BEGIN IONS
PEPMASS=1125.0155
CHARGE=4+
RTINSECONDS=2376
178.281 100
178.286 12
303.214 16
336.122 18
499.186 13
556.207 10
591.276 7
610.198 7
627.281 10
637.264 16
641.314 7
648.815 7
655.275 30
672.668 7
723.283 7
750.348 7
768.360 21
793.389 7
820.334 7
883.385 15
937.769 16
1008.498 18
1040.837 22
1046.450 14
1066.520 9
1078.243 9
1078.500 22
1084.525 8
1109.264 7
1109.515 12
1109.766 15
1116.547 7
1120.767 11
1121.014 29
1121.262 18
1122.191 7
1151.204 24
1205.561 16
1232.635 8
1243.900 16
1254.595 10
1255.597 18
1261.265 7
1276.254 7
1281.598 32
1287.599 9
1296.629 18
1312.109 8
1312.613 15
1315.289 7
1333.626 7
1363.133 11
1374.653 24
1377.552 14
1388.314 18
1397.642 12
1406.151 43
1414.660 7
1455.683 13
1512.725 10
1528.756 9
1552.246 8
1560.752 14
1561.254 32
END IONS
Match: TSM[+15.9949]YGVLDYSDEPLVSTDYNTNPHSAVIDGLTTMVM[+15.9949]EDRK
Estimated probability: 85%
Runners-up: TSM[+15.9949]YGVLDYSDEPLVSTDYNTNPHSAVIDGLTTM[+15.9949]VMEDRK 5%
Elemental formula: C191H298N48O71S3 | Share of listed intensity explained: 64% | Backbone bonds with an ion: 17 of 39 | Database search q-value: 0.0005 | From protein: Glyceraldehyde-3-phosphate dehydrogenase 2 (gapB, O34425) | Location: 267-306 | Organism: Bacillus subtilis | Residues whose order the peaks leave open: T1-M3, D11-E12, P13-L14, S16-T17, Y19-N22, P23-D29, G30-M34, V35-D38, R39-K40
Annotation, assuming the first: 303.214 y2+; 793.389 y6+; 1296.629 y11+; 648.815 y11++; 1008.498 y18++; 672.668 y18+++; 1254.595 y22++; 1312.109 y23++; 1406.151 y25++; 937.769 y25+++; 1455.683 y26++; 1560.752 y28++; 1040.837 y28+++; 1122.191 y30+++; 1151.204 y31+++; 1205.561 y32+++; 1243.900 y33+++; 1281.598 y34+++; 1333.626 y36+++; 336.122 b3+; 499.186 b4+; 556.207 b5+; 655.275 b6+; 768.360 b7+; 883.385 b8+; 1046.450 b9+; 1377.552 b12+; 1232.635 y11-CH4SO+; 1397.642 y25-NH3++; 1528.756 y28-CH4SO++; 1552.246 y28-NH3++; 591.276 b6-CH4SO+; 637.264 b6-H2O+; 750.348 b7-H2O+; 627.281 a6+; 1120.767 precursor-NH3++++; 1121.014 precursor-NH3++++ iso1; 1121.262 precursor-NH3++++ iso2; 1312.613 y23++ iso1; 1561.254 y28++ iso1

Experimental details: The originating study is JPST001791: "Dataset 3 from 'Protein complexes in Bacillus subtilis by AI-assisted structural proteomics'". Species: Bacillus subtilis subsp. subtilis str. 168. Conditions of this sample: strain: 168; material: cells, soluble proteome; treatment: in-cell crosslinking with DSSO; extract: crosslinked peptides enriched by cation exchange and size exclusion chromatography. Protease: trypsin. Note that the instrument was Orbitrap Fusion Lumos.